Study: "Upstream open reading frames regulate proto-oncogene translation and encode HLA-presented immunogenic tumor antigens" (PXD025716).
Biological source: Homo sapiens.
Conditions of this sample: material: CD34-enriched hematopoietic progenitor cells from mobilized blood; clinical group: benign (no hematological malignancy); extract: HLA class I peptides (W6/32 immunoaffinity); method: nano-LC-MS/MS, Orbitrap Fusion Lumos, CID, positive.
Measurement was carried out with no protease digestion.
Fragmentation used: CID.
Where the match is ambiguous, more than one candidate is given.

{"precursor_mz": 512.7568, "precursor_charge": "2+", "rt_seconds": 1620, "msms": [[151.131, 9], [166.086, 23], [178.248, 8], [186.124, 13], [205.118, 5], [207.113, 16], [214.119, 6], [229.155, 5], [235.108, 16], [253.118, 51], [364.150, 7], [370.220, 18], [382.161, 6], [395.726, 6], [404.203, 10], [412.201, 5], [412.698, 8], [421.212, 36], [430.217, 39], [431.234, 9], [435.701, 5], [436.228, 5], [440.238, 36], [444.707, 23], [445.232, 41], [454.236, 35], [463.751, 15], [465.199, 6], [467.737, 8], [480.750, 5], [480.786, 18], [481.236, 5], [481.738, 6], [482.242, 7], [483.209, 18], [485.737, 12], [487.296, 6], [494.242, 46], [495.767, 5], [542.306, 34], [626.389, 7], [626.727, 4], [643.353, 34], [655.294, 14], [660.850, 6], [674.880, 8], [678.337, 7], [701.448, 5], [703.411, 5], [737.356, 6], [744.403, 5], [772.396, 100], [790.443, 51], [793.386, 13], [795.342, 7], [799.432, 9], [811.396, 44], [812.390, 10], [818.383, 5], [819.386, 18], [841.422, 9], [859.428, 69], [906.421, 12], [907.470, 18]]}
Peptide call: NVRTATESF
Match confidence: 99%
Chemical formula: C43H69N13O16; Matched intensity: 51%; Bond coverage: 6 of 8; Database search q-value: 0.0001; Taxon: Homo sapiens; Precursor neutral mass: 1023.499 Da
Fragment assignments:
166.086	y_1
186.124	a_2
214.119	b_2
235.108	y_2-H2O
253.118	y_2
364.150	y_3-H2O
370.220	b_3
382.161	y_3
421.212	b_8-H2O 2+
430.217	b_8 2+
465.199	y_4-H2O
483.209	y_4
542.306	b_5
643.353	b_6
655.294	y_6
744.403	a_7
772.396	b_7
793.386	y_7-H2O
811.396	y_7
841.422	b_8-H2O
859.428	b_8
Likely co-fragmented peptide: YASGRTTGIV/2 at m/z 512.77, with y_7 703.411, b_7 737.356, y_8 790.443, b_9 907.470